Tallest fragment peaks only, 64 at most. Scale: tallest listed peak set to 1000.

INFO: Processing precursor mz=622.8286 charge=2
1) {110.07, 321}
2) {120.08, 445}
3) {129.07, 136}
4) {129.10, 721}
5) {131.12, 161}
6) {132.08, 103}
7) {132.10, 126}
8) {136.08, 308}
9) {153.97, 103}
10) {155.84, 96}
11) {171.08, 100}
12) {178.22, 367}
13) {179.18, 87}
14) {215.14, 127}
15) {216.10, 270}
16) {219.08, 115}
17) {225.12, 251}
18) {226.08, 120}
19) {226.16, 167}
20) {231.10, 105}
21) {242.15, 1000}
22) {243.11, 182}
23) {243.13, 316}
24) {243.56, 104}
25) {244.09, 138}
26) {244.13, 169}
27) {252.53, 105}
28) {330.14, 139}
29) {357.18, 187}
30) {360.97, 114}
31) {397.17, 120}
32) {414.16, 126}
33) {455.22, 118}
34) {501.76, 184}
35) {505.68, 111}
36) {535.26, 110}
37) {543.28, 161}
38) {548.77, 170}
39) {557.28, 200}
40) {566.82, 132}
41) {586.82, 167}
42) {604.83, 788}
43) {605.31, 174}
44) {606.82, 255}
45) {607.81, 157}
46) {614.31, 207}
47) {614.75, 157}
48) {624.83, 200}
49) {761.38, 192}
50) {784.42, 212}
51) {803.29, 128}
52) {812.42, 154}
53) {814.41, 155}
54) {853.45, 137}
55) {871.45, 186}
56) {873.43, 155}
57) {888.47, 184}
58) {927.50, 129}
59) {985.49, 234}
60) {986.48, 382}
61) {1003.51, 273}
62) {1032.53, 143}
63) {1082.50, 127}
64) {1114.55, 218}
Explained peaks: 132.10 y1 | 888.47 y8 | 1003.51 y9 | 242.15 b2 | 357.18 b3 | 614.31 b5 | 784.42 b7 | 871.45 b8 | 985.49 b9 | 557.28 b10^2 | 243.13 y2-NH3 | 986.48 y9-NH3 | 1114.55 y10-NH3 | 225.12 b2-NH3 | 853.45 b8-H2O | 548.77 b10-NH3^2 | 330.14 internal SNQ
Top hit: LQDKEGLSNQL (confidence 99%)
Chemical formula: C52H89N15O20 | Precursor error: +1.5 ppm | Intensity explained: 33% | Bond coverage: 7 of 10 | Protein match: Golgin-45 (BLZF1, Q9H2G9) | Species: Homo sapiens | Stretches of unproven order: L1-Q2, K4-E5, G6-L7

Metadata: This sample is of Homo sapiens origin. Conditions of this sample: extract: HLA-I bound peptides (immunoprecipitation). These peptides were analyzed without prior protease digestion. The instrument in this experiment was Orbitrap Fusion Lumos; ions were fragmented by HCD.